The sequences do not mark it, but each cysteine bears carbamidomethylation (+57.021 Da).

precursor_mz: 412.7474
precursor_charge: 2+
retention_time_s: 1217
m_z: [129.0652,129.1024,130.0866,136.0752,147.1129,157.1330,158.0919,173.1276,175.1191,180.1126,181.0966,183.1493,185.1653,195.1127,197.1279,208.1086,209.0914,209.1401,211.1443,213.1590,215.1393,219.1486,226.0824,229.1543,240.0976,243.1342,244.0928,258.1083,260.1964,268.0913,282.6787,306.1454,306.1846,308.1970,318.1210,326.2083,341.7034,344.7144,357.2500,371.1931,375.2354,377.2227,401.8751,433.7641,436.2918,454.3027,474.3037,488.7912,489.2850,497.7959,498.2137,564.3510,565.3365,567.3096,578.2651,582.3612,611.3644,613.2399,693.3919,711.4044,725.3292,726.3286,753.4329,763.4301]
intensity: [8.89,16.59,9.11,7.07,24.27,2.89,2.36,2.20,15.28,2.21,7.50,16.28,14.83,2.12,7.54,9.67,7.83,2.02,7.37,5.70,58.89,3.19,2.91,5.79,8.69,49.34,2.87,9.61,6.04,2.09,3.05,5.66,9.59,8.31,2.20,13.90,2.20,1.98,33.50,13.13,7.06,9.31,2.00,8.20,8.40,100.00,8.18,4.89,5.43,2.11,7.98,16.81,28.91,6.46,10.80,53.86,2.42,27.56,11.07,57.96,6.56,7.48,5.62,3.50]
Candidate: IEQPPLK
Match confidence: 0.99
Modifications: none | Formula: C38H65N9O11 | Mass error: -0.1 ppm | Source protein: Nuclear pore complex protein DDB_G0274915 (DDB_G0274915, Q555D2) | Residues: 354-360 | Taxon: Dictyostelium discoideum | Observed mass: 823.480 Da | Residues whose order the peaks leave open: none
Ions assigned: 129.1024 y1-H2O+, 130.0866 y1-NH3+, 147.1129 y1+, 183.1493 PL-CO internal, 195.1127 PP internal, 211.1443 PL internal, 215.1393 a2+, 240.0976 EQ-H2O internal, 243.1342 b2+, 258.1083 EQ internal, 260.1964 y2+, 308.1970 PPL internal, 357.2500 y3+, 371.1931 b3+, 436.2918 y4-H2O+, 454.3027 y4+, 565.3365 y5-NH3+, 582.3612 y5+, 693.3919 y6-H2O+, 711.4044 y6+

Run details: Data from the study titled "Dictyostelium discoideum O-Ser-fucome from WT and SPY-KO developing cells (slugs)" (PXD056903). The sample was taken from Dictyostelium discoideum. Experimental condition: strain: AX3; genotype: wild type; treatment: immunoprecipitation with anti-O-Ser-fucose antibody; extract: anti-FOS immunoprecipitate. Proteins were cut into peptides with trypsin. For these measurements the instrument was Q Exactive Plus and fragmentation was done by HCD.